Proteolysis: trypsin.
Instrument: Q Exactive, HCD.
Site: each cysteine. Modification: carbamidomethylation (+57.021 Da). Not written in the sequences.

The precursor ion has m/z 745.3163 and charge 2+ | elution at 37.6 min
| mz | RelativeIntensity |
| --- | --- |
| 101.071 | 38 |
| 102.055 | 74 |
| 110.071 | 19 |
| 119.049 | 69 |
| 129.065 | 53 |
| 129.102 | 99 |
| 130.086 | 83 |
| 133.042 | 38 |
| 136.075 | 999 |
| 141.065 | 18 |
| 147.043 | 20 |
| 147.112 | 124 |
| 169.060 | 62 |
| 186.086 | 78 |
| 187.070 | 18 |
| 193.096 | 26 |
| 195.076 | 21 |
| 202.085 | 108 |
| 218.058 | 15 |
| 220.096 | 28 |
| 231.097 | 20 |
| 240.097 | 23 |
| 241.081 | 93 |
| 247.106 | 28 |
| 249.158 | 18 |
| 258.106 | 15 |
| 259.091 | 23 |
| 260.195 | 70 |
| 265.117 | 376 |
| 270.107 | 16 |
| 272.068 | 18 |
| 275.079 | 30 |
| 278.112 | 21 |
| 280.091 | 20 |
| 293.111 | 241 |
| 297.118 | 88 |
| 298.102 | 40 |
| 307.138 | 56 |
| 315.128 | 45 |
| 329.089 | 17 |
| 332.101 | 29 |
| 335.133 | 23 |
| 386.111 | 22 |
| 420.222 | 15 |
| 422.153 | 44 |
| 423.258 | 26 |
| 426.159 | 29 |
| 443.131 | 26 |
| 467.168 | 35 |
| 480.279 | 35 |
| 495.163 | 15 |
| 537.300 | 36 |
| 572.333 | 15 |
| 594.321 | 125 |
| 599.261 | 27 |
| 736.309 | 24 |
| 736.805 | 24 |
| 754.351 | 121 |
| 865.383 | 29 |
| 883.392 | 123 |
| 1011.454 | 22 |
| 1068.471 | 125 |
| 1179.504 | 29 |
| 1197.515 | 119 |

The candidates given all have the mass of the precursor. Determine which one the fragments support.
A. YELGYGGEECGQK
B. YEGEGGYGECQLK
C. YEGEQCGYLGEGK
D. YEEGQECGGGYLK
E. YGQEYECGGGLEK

Chosen: D (YEEGQECGGGYLK). Matched b and y ions by option: 4 for A, 6 for B, 6 for C, 14 for D and 1 for E.

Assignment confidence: 0.99
Marked peaks:
mz,ion
101.07,imm(Q)
102.06,imm(E)
129.10,y1-H2O+
130.09,y1-NH3+
133.04,imm(C(cam))
136.08,imm(Y)
147.11,y1+
169.06,int(EG-H2O)
186.09,int(GQ)
187.07,int(EG)
218.06,int(CG)
231.10,int(EE-CO)
240.10,int(QE-H2O)
241.08,int(EE-H2O)
258.11,int(QE)
259.09,int(EE)
260.20,y2+
265.12,a2+
275.08,int(CGG)
278.11,int(GGY)
293.11,b2+
297.12,int(EGQ-H2O)
315.13,int(EGQ)
332.10,int(CGGG)
335.13,int(GGGY)
422.15,b3+
423.26,y3+
480.28,y4+
537.30,y5+
594.32,y6+
599.26,y11++
736.31,parent-H2O++
736.81,parent-NH3++
754.35,y7+
865.38,y8-H2O+
883.39,y8+
1011.45,y9+
1068.47,y10+
1179.50,y11-H2O+
1197.52,y11+